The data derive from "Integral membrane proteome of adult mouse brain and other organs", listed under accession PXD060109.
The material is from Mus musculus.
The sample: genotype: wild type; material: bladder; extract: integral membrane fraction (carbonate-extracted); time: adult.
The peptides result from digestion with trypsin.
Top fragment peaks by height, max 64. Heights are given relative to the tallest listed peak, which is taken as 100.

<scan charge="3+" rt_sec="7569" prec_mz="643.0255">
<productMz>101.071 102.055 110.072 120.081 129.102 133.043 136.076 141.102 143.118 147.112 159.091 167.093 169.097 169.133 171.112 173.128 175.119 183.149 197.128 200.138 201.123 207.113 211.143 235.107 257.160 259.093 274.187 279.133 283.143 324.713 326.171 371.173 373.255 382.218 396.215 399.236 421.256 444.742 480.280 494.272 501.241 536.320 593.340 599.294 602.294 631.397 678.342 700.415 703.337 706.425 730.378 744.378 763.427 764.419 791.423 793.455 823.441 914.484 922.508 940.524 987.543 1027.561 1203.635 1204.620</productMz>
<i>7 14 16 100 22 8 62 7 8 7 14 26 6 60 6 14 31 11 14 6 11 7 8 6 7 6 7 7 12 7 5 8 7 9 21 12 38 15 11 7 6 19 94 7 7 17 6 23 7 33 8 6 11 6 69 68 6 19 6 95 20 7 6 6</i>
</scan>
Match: ILH(cam)PLC(cam)PVFSLGYVVR (possible, 45%); or (cam)-ILHPLC(cam)PVFSLGYVVR (possible, 40%); or none of these (unlikely, 15%)
The peaks do not settle the modification site.
From protein: P2X purinoceptor 1 (P2rx1, P51576) | Location: 222-237 | Species: Mus musculus
Ions assigned (best match): immonium F (120.081); y8 (940.524); y5 (593.340); b6 (791.423); y7 (793.455); immonium Y (136.076); int. PV-CO (169.133); b3 (421.256); y6 (706.425); y1 (175.119); b6^2+ (396.215); b8 (987.543); y4 (536.320); b5 (631.397); immonium H (110.072); b7^2+ (444.742); int. SL-CO (173.128); int. PV (197.128); a6 (763.427); int. SL (201.123); int. PL-CO (183.149); int. PL (211.143); int. LG-CO (143.118); immonium C(cam) (133.043); int. PLC(cam) (371.173); y3 (373.255); y2 (274.187); b8^2+ (494.272); y2-NH3 (257.160); int. FS-CO (207.113); int. FS (235.107); b10-H2O (1203.635); y8-H2O (922.508); int. LG (171.112)